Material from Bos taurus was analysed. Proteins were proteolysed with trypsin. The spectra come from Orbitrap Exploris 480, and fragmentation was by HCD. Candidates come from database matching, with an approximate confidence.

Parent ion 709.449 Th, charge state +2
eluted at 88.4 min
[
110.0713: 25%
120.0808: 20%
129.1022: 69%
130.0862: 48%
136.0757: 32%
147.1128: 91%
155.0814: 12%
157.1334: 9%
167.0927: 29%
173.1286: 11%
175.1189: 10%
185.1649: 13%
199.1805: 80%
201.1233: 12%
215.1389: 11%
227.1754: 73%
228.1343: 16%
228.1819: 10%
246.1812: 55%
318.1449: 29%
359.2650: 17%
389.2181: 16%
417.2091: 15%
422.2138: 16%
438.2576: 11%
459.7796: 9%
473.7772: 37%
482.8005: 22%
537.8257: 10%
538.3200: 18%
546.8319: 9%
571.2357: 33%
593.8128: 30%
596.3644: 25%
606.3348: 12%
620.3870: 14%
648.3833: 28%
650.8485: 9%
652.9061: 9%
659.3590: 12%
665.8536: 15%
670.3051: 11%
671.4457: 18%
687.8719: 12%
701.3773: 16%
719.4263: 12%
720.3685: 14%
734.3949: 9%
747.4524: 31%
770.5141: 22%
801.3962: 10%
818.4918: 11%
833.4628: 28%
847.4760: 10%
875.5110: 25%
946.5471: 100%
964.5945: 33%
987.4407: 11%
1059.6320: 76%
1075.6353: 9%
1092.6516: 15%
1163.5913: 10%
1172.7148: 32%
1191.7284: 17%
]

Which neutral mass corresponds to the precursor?
Neutral mass = 2 × (m/z − 1.00728) = 1416.883 Da.

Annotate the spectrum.
110.0713 -> Imm-H; 129.1022 -> y1-H2O; 130.0862 -> y1-NH3; 147.1128 -> y1; 199.1805 -> a2; 227.1754 -> b2; 228.1343 -> internal-VQ; 246.1812 -> y2; 359.2650 -> y3; 422.2138 -> internal-VQH(cam); 438.2576 -> b7^2; 473.7772 -> b8^2; 482.8005 -> y8^2; 538.3200 -> y9-NH3^2; 546.8319 -> y9^2; 596.3644 -> y10^2; 620.3870 -> a5; 648.3833 -> b5; 652.9061 -> y11^2; 671.4457 -> y6; 747.4524 -> b6; 770.5141 -> y7; 875.5110 -> b7; 946.5471 -> b8; 964.5945 -> y8; 1059.6320 -> b9; 1075.6353 -> y9-NH3; 1092.6516 -> y9; 1172.7148 -> b10; 1191.7284 -> y10

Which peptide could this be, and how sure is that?
LIVQH(cam)VQALLVK, 0.90

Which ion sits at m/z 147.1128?
Assignment for m/z 147.1128: y1, i.e. the last residue (K), charge 1+.

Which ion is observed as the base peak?
m/z 946.5471: b8, the first 8 residues (LIVQHVQA), charge 1+.

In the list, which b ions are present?
b2, b5, b6, b7, b8, b9 and b10.

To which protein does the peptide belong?
Retinal-specific phospholipid-transporting ATPase ABCA4 (ABCA4, F1MWM0), residues 1348 to 1359.